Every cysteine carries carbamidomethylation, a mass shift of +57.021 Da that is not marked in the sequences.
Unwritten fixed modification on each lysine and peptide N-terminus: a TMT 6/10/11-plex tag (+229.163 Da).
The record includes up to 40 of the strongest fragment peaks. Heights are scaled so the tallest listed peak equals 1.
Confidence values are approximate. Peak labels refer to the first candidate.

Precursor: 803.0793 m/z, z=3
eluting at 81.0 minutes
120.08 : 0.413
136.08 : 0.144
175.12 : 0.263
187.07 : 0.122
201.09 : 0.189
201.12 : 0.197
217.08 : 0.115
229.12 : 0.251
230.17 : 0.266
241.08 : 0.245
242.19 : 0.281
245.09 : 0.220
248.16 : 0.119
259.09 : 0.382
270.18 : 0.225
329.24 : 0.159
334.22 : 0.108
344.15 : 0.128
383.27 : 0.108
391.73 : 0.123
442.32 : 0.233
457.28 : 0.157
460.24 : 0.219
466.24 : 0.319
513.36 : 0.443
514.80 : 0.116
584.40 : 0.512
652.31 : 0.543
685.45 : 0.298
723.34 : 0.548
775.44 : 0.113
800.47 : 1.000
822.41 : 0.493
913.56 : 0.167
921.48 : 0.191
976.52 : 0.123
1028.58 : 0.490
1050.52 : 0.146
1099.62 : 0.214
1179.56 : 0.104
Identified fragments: 175.12 y(1) | 466.24 y(4) | 652.31 y(6) | 723.34 y(7) | 822.41 y(8) | 921.48 y(9) | 1050.52 y(10) | 1179.56 y(11) | 329.24 b(1) | 442.32 b(2) | 513.36 b(3) | 584.40 b(4) | 685.45 b(5) | 800.47 b(6) | 913.56 b(7) | 1028.58 b(8) | 1099.62 b(9) | 187.07 internal DA | 201.09 internal AE | 201.12 internal DL-CO | 217.08 internal TD | 229.12 internal DL | 241.08 internal EE-H2O | 259.09 internal EE | 270.18 internal VVA | 344.15 internal DLD | 120.08 immonium F | 230.17 tag ion
Possible sequences:
- VLAATDLDAEEEVVAGEFGSR	near certain
Mods: only the fixed ones
Elemental formula: C101[13C]4H168N25[15N]O38
Calculated monoisotopic mass: 2406.2117 Da
Error: +1.8 ppm
Explained intensity: 83%
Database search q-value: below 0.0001
Species: Homo sapiens
Precursor neutral mass: 2406.216 Da
Residues whose order the peaks leave open: G16-E17, F18-S20

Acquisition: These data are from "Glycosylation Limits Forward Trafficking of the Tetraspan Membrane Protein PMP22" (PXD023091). The material is from Homo sapiens. The sample: strain: HEK293; material: cell lysate; treatment: anti-myc co-immunoprecipitation (PMP22 bait); extract: anti-myc immunoprecipitate; method: TMT 6-plex, MudPIT LC-MS/MS. The peptides come from proteins digested with trypsin. Fragmentation type: HCD.